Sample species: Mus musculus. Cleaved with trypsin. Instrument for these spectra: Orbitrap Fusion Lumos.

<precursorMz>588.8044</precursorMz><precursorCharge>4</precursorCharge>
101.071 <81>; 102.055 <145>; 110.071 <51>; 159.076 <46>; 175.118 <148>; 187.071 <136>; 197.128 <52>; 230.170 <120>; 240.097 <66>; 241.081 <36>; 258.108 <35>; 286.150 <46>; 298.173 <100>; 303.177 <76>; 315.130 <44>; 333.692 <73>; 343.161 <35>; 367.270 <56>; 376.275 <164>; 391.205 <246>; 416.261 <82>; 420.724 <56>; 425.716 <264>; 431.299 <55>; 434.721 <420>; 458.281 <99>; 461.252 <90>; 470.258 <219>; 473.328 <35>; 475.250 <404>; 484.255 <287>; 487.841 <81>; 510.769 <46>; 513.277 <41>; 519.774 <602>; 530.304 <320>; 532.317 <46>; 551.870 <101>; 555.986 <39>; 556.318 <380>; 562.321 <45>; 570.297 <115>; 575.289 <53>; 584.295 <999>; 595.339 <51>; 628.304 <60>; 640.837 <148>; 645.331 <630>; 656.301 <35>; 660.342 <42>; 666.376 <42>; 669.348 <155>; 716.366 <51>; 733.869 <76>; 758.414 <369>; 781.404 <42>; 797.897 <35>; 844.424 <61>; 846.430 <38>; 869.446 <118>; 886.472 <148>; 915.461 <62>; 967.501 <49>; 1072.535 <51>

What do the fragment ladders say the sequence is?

The precursor at m/z 588.8044 with charge 4+ has a neutral mass of 2351.188 Da.

The y ions, taken from the C-terminus, build up from water plus a proton (19.018):
y1 175.118: +156.100 = R
y2 303.177: +128.059 = Q
y3 416.261: +113.084 = L/I
y4 530.304: +114.043 = N
y5 645.331: +115.027 = D
y6 758.414: +113.083 = L/I
y7 886.472: +128.058 = Q
y? 1072.535: +186.063 = a gap consistent with W, or A + D, or E + G
Delta mass, final y ion to intact peptide (MH+): 1279.66 = a gap (residues unknown)

b series, reading in from the N-terminus, initial value a proton (1.007):
b? 458.281: +457.274 = a gap consistent with D + L/I, or E + V, or M + P, after taking off the terminal +229.16
b? 595.339: +137.058 = H
b? 666.376: +71.037 = A
b? 781.404: +115.028 = D
b? 967.501: +186.097 = a gap consistent with W, or S + V

b 967.501 plus y 1072.535 differs from the neutral mass plus two protons by 313.17 = a gap (residues unknown)

Sequence with mass gaps: <gap 457.274>HAD<gap 186.097><gap 313.17><gap 186.063>QLDNLQR. Each L may be isoleucine.

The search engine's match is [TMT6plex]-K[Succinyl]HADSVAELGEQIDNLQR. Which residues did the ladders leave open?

457.274 Da is [TMT6plex]-K[Succinyl], whose residues add up to 457.274.
186.097 Da is SV, whose residues add up to 186.100.
313.17 Da is AEL, whose residues add up to 313.164.
186.063 Da is GE, whose residues add up to 186.064.
Total: 2351.192 Da calculated, 2351.188 Da from the precursor.

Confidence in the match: 90%
Fragment ions: y1 at 175.12, y2 at 303.18, y3 at 416.26, y4 at 530.30, y5 at 645.33, y6 at 758.41, y7 at 886.47, y9 at 1072.54, b1 at 458.28, b2 at 595.34, b2++ at 298.17, b3 at 666.38, b3++ at 333.69, b4 at 781.40, b4++ at 391.21, b5++ at 434.72, b6 at 967.50, b6++ at 484.26, b7++ at 519.77, b8++ at 584.30, b9++ at 640.84, b10++ at 669.35, b11++ at 733.87, b12++ at 797.90, y2-NH3 at 286.15, y4-NH3 at 513.28, y5-NH3 at 628.30, y7-NH3 at 869.45, b5-H2O++ at 425.72, b6-H2O++ at 475.25, b7-H2O++ at 510.77, b8-H2O++ at 575.29, b10-H2O++ at 660.34, internal-AD-CO at 159.08, internal-AD at 187.07, internal-EQ-H2O at 240.10, internal-EQ at 258.11, internal-GEQ at 315.13, internal-IDN at 343.16, Imm-Q at 101.07, Imm-E at 102.06, Imm-H at 110.07, intact tag at 230.17